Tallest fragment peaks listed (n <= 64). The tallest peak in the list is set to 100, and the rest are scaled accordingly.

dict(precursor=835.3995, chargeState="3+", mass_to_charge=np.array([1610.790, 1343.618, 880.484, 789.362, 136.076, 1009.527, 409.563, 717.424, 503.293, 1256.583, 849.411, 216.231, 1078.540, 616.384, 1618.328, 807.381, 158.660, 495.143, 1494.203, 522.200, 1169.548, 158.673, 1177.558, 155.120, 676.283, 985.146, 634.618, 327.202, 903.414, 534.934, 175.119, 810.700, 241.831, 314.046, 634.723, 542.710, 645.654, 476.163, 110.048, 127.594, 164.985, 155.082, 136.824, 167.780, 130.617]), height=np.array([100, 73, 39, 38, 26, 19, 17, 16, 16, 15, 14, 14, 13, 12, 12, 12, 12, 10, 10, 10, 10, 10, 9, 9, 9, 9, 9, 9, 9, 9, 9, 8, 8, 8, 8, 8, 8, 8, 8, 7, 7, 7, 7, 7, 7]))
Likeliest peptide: TC[+57.0215]M[+15.9949]IATISPGISSC[+57.0215]EYTLNTLR (prob. 99%)
Modifications: carbamidomethylation on C2, oxidation on M3 and carbamidomethylation on C14 | Bond coverage: 12 of 21 | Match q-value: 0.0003 | Protein match: Kinesin-like protein KIF2C (KIF2C, Q99661) | Organism: Homo sapiens | Precursor neutral mass: 2503.177 Da | Order not shown by the fragments: T1-I4, A5-I7, P9-I11, N19-L21
Marked peaks: 136.076 is imm Y; 155.082 is int PG; 175.119 is y1; 503.293 is y4; 522.200 is b4; 616.384 is y5; 676.283 is b6-H2O; 717.424 is y6; 789.362 is b7-H2O; 807.381 is b7; 849.411 is y15^2; 880.484 is y7; 1009.527 is y8; 1169.548 is y9; 1256.583 is y10; 1343.618 is y11; 1610.790 is y14

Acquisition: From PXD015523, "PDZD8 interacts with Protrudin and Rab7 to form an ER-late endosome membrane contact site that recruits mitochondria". In terms of species, the sample is from Homo sapiens. Sample details: strain: HCT116; material: cells; treatment: DSP crosslinking; extract: immunoprecipitation, on-bead tryptic digest. Enzyme: trypsin. The instrument used was Q Exactive Plus. The peak lists were processed by MaxQuant, which moves fragments of known charge to their 1+ m/z.